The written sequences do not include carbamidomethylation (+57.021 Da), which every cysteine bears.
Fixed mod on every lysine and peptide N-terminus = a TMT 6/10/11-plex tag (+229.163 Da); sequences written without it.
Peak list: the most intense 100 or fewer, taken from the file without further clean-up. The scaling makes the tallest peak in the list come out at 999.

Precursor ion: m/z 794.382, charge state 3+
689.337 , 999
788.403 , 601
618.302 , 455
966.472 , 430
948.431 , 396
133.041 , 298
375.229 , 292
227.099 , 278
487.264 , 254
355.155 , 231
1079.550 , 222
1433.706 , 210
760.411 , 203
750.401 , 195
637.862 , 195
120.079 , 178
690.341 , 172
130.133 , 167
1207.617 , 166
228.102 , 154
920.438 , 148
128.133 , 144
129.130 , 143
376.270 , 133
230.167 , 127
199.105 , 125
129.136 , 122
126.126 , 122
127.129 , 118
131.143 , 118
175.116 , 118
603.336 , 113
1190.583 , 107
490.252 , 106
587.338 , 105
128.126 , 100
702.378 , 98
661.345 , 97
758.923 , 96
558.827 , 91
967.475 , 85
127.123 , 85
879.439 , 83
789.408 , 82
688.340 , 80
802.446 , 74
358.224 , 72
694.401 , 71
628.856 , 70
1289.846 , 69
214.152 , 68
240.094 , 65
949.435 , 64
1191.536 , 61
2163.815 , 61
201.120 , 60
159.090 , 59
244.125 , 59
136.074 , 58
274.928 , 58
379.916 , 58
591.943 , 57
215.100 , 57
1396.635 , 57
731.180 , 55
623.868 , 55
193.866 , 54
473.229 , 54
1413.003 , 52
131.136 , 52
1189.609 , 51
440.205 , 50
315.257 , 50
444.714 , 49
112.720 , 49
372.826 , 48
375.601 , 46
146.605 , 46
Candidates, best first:
  QEMAVCPEQLSEFLDSLR (prob. 99%)
Modifications: only the fixed ones | Theoretical neutral mass: 2380.1606 Da | Explained intensity: 77% | Bonds covered: 15 of 17 | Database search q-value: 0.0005 | Protein match: N-terminal EF-hand calcium-binding protein 2 (Necab2, Q91ZP9) | Position in protein: 293-310 | Observed mass: 2380.124 Da | Order not shown by the fragments: P7-E8, S16-L17
Peak annotations: 689.337 b4, 788.403 b5, 618.302 b3, 966.472 y8, 948.431 b6, 133.041 Imm-C(cam), 375.229 y3, 227.099 internal-PE, 487.264 b2, 355.155 internal-PEQ, 1079.550 y9, 1433.706 y12, 760.411 a5, 750.401 y6, 120.079 Imm-F, 690.341 b4 isotope, 130.133 tag reporter, 1207.617 y10, 920.438 a6, 128.133 tag reporter, 129.130 tag reporter, 230.167 intact tag, 199.105 internal-PE-CO, 129.136 tag reporter, 126.126 tag reporter, 127.129 tag reporter, 131.143 tag reporter, 175.116 y1, 603.336 y5, 1190.583 y10-NH3, 490.252 y4, 128.126 tag reporter, 661.345 a4, 967.475 y8 isotope, 127.123 tag reporter, 879.439 y7, 789.408 b5 isotope, 358.224 b1, 949.435 b6 isotope, 201.120 internal-LS, 473.229 y4-NH3, 131.136 tag reporter, 1189.609 y10-H2O

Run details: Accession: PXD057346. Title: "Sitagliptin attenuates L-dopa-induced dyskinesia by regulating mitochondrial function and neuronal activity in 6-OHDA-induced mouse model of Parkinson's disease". Sample source (organism): Mus musculus. Sample conditions: run type: fraction series; material: striatum; mixed conditions: vehicle + L-dopa and sitagliptin + L-dopa; fraction: fraction 01. Proteins were cut into peptides with trypsin. Recorded with HCD fragmentation (instrument: Orbitrap Exploris 240).